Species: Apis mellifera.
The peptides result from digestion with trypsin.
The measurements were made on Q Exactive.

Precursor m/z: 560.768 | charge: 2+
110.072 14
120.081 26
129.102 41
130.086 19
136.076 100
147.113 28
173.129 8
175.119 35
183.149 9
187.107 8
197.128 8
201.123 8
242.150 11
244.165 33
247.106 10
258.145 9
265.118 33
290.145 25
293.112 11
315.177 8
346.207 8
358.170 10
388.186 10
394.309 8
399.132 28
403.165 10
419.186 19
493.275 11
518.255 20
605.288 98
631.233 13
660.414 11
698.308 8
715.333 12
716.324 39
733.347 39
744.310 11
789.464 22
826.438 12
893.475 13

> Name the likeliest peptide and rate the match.
* [-17.0265]-QYLQSVEDR (secure)

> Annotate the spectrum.
136.076 is imm Y, 175.119 is y1, 187.107 is int. SV, 242.150 is int. LQ, 247.106 is a2, 290.145 is y2, 358.170 is y6-H2O^2, 388.186 is b3, 419.186 is y3, 518.255 is y4, 605.288 is y5, 715.333 is y6-H2O, 716.324 is y6-NH3, 733.347 is y6

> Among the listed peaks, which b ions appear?
b3.

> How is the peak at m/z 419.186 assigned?
What appears at m/z 419.186 is y3, namely the last 3 residues (EDR), charge 1+.

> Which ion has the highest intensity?
m/z 136.076, ion imm Y, the immonium ion of tyrosine.